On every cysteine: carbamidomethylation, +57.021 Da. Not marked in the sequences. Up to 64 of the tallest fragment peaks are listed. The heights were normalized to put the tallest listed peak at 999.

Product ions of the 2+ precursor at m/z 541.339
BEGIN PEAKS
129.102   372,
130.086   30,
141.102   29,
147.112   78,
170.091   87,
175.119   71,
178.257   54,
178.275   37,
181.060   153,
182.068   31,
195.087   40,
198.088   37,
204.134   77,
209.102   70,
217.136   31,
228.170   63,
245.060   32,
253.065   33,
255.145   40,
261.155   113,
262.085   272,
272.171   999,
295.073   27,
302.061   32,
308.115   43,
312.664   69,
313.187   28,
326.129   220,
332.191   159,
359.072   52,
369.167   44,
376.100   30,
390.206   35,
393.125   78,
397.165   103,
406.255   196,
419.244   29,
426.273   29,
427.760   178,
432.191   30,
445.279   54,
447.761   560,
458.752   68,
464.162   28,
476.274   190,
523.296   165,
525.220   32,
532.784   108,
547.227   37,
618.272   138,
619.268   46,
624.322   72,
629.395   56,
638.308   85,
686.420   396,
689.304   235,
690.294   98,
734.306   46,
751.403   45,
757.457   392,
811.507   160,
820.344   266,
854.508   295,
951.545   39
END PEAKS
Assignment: KVPAGPK[+43.0058]TLK
Assignment confidence: 0.85
Not ruled out: something else - 0.15
Formula: C49H88N14O13
Monoisotopic mass: 1080.6655 Da
Intensity explained: 24%
Bond coverage: 5 of 9
From protein: Large ribosomal subunit protein uL30 (Rpl7, P14148)
Protein positions: 21-30
Species: Mus musculus
Peak identities: {"147.11": "y1", "629.40": "y5", "686.42": "y6", "757.46": "y7", "854.51": "y8", "427.76": "y8++", "228.17": "b2", "129.10": "y1-H2O", "130.09": "y1-NH3", "419.24": "y8-NH3++"}

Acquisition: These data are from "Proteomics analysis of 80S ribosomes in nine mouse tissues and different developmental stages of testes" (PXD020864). The biological material was derived from Mus musculus. The sample: material: liver; time: adult; extract: 80S ribosome (monosome) proteins. The digesting enzyme was trypsin. Instrument used: Orbitrap Fusion Lumos. Fragmentation used: HCD.